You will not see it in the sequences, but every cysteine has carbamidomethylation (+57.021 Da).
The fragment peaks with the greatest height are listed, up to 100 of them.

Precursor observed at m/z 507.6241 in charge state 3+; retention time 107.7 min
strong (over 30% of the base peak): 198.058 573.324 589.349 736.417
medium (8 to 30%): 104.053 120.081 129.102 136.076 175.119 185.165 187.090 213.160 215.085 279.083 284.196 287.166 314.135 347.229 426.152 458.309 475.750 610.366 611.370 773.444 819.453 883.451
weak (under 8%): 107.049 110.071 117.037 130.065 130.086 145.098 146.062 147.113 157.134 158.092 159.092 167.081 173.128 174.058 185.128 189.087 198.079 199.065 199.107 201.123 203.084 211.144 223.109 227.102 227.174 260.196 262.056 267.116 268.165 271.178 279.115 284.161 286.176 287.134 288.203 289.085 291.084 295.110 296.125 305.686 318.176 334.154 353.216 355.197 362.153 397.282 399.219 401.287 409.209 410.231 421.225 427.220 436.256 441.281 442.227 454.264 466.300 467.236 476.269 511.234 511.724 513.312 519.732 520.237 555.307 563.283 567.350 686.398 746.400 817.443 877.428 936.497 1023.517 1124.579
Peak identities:
mz,ion
147.11,y1
260.20,y2
347.23,y3
476.27,y4
573.32,y5
287.17,y5^2
686.40,y6
773.44,y7
936.50,y8
1023.52,y9
1124.58,y10
213.16,b2
284.20,b3
397.28,b4
129.10,y1-H2O
130.09,y1-NH3
555.31,y5-H2O
567.35,b6-H2O
817.44,b8-H2O
185.17,a2
268.17,AIT-H2O internal
286.18,AIT internal
296.13,PES-H2O internal
314.14,PES internal
427.22,SIPE internal
136.08,imm. Y
Hits: {"VLAITSYSIPESIK": 0.99}
Formula: C70H117N15O22
Monoisotopic mass: 1519.8498 Da
Matched intensity: 28%
Backbone bonds with an ion: 12 of 13
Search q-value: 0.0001
Source protein: CMP-N-acetylneuraminate-beta-galactosamide-alpha-2,3-sialyltransferase 4 (St3gal4, Q91Y74)
Location: 100-113
Protein's organism: Mus musculus
Observed mass: 1519.850 Da
Stretches of unproven order: V1-L2
Likely also present: MM[+15.9949]FMGLIR, charge 2, m/z 507.75; its peaks: y1 175.12, b2 279.08, y2 288.20, y3 401.29, b3 426.15, y4 458.31, y5 589.35, y6 736.42, y7 883.45

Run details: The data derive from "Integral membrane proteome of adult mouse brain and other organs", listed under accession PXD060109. Derived from Mus musculus. Conditions of this sample: genotype: wild type; material: intestine; extract: integral membrane fraction (carbonate-extracted); time: adult. Proteins were digested with trypsin.